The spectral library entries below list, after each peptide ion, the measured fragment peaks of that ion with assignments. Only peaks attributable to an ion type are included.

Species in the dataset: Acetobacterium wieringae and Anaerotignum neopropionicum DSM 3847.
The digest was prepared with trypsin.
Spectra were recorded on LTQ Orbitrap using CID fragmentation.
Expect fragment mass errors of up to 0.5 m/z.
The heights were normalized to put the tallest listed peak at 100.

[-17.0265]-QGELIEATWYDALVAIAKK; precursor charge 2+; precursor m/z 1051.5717
(346.38 14) <y3>;
(383.00 6) <a4>;
(411.16 25) <b4>;
(524.12 31) <b5>;
(525.28 5) <b5 M+1>;
(530.57 17) <y5>;
(629.48 9) <y6>;
(653.23 16) <b6>;
(690.03 8) <y12 2+>;
(724.20 16) <b7>;
(790.04 16) <y14 2+>;
(807.32 31) <b8-H2O>;
(813.57 51) <y8>;
(825.27 20) <b8>;
(846.43 21) <y15 2+>;
(928.66 18) <y9>;
(993.44 51) <b9-H2O>;
(994.56 8) <b9-H2O M+1>;
(1091.48 64) <y10>;
(1092.59 15) <y10 M+1>;
(1174.69 5) <b10>;
(1277.67 100) <y11>;
(1278.69 14) <y11 M+1>;
(1378.62 69) <y12>;
(1449.72 55) <y13>;
(1450.63 12) <y13 M+1>;
(1560.75 14) <y14-H2O>;
(1578.78 74) <y14>;
(1579.92 9) <y14 M+1>;
(1625.55 6) <b15-H2O>
How sure: 0.90

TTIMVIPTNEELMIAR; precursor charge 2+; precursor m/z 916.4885
(528.28 8) <b5-H2O>;
(546.25 6) <b5>;
(641.09 13) <b6-H2O>;
(659.25 14) <b6>;
(907.65 3) <parent-H2O 2+>;
(1173.64 100) <y10>;
(1286.78 26) <y11>;
(1385.76 6) <y12>
How sure: 0.99

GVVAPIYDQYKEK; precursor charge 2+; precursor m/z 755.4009
(256.07 4) <b3>;
(276.16 2) <y2>;
(299.24 2) <a4>;
(327.06 5) <b4>;
(592.61 59) <y9 2+>;
(618.80 3) <y10-H2O 2+>;
(628.09 39) <y10 2+>;
(677.46 25) <y11 2+>;
(695.36 13) <y5>;
(696.40 2) <y5 M+1>;
(700.34 3) <b7>;
(746.34 7) <parent-H2O 2+>;
(810.22 7) <y6>;
(815.30 4) <b8>;
(973.43 16) <y7>;
(1086.53 5) <y8>;
(1106.44 3) <b10>;
(1165.49 4) <y9-H2O>;
(1183.57 100) <y9>;
(1184.63 29) <y9 M+1>;
(1234.45 3) <b11>;
(1254.56 11) <y10>;
(1255.76 5) <y10 M+1>;
(1353.76 2) <y11>;
(1354.63 1) <y11 M+1>;
(1363.54 3) <b12>
How sure: 0.99